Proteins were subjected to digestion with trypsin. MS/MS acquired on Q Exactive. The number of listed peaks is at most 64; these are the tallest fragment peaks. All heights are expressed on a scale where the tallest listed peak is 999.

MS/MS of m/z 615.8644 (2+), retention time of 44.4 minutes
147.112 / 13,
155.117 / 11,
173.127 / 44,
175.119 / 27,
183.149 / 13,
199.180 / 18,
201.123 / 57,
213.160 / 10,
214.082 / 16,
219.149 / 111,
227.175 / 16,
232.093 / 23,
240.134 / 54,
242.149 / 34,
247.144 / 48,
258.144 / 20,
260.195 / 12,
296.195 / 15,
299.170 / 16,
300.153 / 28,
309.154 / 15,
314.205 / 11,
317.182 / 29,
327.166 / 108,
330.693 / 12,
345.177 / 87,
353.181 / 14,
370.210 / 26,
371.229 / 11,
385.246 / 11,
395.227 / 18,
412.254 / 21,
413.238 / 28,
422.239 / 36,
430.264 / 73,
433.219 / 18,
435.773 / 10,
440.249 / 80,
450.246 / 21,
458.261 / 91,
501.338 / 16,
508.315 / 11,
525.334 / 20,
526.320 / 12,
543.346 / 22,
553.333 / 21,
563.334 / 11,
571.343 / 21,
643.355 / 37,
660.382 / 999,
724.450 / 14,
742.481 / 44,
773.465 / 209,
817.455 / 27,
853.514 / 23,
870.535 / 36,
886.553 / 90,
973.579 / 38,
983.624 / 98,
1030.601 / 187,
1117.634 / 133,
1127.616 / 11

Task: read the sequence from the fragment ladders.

The 2+ precursor at m/z 615.8644 corresponds to a neutral mass of 1229.714 Da.

y series, C-terminal residue first, counted from water plus a proton (19.018):
y1 175.119: +156.101 = R
y3 450.246: +275.127 = perhaps F + Q, or K + M(+15.99) (order unknown)
y4 563.334: +113.088 = L/I
y5 660.382: +97.048 = P
y6 773.465: +113.083 = L/I
y7 886.553: +113.088 = L/I
y8 973.579: +87.026 = S
y9 1030.601: +57.022 = G
y10 1117.634: +87.033 = S
Step from the last y ion to MH+: 113.09 = L/I

b ladder from the N-terminus, baseline proton = 1.007:
b2 201.123: +200.116 = perhaps L/I + S, or T + V (order unknown)
b3 258.144: +57.021 = G
b4 345.177: +87.033 = S
b5 458.261: +113.084 = L/I
b6 571.343: +113.082 = L/I

Putting the steps together: LSGSLLPL<gap 275.127>R. This is not a full sequence. Leu and Ile weigh the same, so both are written L.

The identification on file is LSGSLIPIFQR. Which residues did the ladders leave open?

275.127 = FQ (calculated 275.127)
Whole peptide: calculated 1229.713 Da, measured 1229.714.

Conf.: firm
Labelled peaks: 173.127 a2 | 175.119 y1 | 199.180 int(LI-CO) | 201.123 b2 | 214.082 int(SGS-H2O) | 227.175 int(LI) | 232.093 int(SGS) | 240.134 b3-H2O | 258.144 b3 | 296.195 int(SLI-H2O) | 314.205 int(SLI) | 317.182 a4 | 327.166 b4-H2O | 330.693 y5 2+ | 345.177 b4 | 371.229 int(GSLI) | 430.264 a5 | 433.219 y3-NH3 | 440.249 b5-H2O | 450.246 y3 | 458.261 b5 | 543.346 a6 | 553.333 b6-H2O | 563.334 y4 | 571.343 b6 | 643.355 y5-NH3 | 660.382 y5 | 773.465 y6 | 886.553 y7 | 973.579 y8 | 1030.601 y9 | 1117.634 y10